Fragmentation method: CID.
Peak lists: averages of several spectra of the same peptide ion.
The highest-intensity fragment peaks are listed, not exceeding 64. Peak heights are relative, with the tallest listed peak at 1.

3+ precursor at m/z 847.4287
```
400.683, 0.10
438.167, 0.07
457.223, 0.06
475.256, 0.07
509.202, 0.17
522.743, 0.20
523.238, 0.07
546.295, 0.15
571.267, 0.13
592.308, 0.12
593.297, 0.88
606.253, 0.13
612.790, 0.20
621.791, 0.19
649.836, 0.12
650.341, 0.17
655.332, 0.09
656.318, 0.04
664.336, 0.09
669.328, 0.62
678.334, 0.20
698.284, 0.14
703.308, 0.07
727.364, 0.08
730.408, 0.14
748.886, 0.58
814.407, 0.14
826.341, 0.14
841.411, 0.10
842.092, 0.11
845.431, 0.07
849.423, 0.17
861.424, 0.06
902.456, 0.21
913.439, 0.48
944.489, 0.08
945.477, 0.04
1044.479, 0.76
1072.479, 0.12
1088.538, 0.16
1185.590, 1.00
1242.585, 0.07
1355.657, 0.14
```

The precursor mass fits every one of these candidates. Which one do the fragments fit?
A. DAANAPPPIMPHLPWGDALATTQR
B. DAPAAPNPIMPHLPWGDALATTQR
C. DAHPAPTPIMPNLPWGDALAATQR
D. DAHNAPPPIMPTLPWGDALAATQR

Candidate D. b and y ions matched in the spectrum: 0 for A, 1 for B, 13 for C and 25 for D.

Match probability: 99%
Fragment assignments:
mz,ion
400.683,b8++
438.167,b4
457.223,b9++
475.256,y4
509.202,b5
522.743,b10++
523.238,b10++ isotope
546.295,y5
571.267,b11++
593.297,y11++
606.253,b6
612.790,b12-H2O++
621.791,b12++
649.836,y12++
650.341,y12++ isotope
669.328,b13-H2O++
678.334,b13++
703.308,b7
730.408,y7
748.886,y14++
814.407,y15++
841.411,p-H2O+++
845.431,y8
902.456,y9
913.439,b9
1044.479,b10
1088.538,y10
1185.590,y11
1242.585,b12
1355.657,b13